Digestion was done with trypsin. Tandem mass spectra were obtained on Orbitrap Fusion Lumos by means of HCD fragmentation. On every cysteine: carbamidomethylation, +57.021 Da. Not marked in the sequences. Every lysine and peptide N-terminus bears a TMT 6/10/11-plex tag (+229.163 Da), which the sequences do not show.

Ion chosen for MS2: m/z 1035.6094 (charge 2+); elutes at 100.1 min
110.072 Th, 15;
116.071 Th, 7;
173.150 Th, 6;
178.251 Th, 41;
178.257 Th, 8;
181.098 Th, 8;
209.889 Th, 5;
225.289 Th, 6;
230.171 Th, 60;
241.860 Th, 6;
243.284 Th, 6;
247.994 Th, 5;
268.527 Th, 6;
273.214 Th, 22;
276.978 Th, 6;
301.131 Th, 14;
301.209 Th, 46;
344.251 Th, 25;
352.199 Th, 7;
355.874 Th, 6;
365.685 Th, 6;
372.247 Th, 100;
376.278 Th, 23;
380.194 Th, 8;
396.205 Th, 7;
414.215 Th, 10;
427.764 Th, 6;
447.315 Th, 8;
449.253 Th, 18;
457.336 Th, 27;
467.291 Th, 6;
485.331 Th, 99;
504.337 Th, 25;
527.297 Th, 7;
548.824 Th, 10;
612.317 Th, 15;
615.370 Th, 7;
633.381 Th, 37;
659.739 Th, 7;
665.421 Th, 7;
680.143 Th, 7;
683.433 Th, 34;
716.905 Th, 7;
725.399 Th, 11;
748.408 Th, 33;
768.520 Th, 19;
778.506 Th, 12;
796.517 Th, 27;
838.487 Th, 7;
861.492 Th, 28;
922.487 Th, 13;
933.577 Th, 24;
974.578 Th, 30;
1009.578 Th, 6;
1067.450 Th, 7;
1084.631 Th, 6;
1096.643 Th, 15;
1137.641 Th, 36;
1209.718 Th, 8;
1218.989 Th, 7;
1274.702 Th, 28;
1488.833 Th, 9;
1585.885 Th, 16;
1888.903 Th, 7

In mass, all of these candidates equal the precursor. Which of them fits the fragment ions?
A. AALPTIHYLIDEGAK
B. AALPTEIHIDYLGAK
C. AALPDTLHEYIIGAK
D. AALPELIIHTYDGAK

AALPTIHYLIDEGAK, labeled A.

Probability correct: 99%
Peak annotations: 376.278 y(1), 447.315 y(2), 504.337 y(3), 633.381 y(4), 748.408 y(5), 861.492 y(6), 974.578 y(7), 1137.641 y(8), 1274.702 y(9), 1488.833 y(11), 1585.885 y(12), 301.209 b(1), 372.247 b(2), 485.331 b(3), 683.433 b(5), 796.517 b(6), 933.577 b(7), 467.291 b(7)^2, 1096.643 b(8), 548.824 b(8)^2, 1209.718 b(9), 615.370 y(4)-H2O, 665.421 b(5)-H2O, 778.506 b(6)-H2O, 273.214 a(1), 344.251 a(2), 457.336 a(3), 768.520 a(6), 301.131 internal HY, 352.199 internal TIH, 414.215 internal IHY, 449.253 internal PTIH, 527.297 internal IHYL, 612.317 internal PTIHY, 725.399 internal PTIHYL, 110.072 imm H, 230.171 cleaved tag